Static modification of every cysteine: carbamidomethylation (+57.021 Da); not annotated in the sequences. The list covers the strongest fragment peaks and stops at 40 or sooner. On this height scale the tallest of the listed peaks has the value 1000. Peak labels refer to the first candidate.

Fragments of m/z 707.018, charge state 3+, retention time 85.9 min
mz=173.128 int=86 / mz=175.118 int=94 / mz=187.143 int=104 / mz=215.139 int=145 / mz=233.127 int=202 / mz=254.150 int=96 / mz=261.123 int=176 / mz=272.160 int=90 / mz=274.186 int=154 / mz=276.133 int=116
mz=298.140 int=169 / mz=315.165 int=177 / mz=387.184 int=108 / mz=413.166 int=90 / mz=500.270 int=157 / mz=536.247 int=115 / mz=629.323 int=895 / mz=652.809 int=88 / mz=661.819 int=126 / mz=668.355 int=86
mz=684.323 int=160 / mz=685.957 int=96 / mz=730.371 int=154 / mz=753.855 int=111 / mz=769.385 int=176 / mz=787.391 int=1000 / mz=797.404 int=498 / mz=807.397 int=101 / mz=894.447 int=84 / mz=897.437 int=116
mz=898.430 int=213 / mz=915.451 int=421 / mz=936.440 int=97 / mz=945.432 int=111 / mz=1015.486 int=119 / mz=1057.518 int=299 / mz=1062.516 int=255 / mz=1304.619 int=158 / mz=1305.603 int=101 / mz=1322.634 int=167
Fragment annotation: 175.12 = y1 | 187.14 = a2 | 215.14 = b2 | 233.13 = int. PY-CO | 254.15 = b3-H2O | 261.12 = int. PY | 272.16 = b3 | 274.19 = y2 | 276.13 = int. FQ | 298.14 = int. PAE | 315.17 = y5(2+) | 387.18 = int. TGLD | 413.17 = int. DPAE | 500.27 = b5 | 536.25 = int. PYFQ | 629.32 = y5 | 652.81 = y11-H2O(2+) | 661.82 = y11(2+) | 668.36 = b7 | 730.37 = y6 | 769.39 = y7-H2O | 787.39 = y7 | 797.40 = b8 | 894.45 = b9 | 897.44 = y8-H2O | 898.43 = y8-NH3 | 915.45 = y8 | 1057.52 = b10 | 1062.52 = y9 | 1304.62 = y11-H2O | 1305.60 = y11-NH3 | 1322.63 = y11
Assignment: ITGLDPAEPYFQGTPEEVR (0.99)
Elemental formula: C95H143N23O32 | Calculated monoisotopic mass: 2118.0269 Da | Intensity explained: 89% | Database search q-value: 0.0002 | Observed mass: 2118.032 Da

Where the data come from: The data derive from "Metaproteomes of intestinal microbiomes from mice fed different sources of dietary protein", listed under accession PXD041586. Sample details: strain: C57BL/6J; material: feces; treatment: 20% casein protein diet. The digest was prepared with trypsin. Instrument: Q Exactive HF; fragmentation: HCD.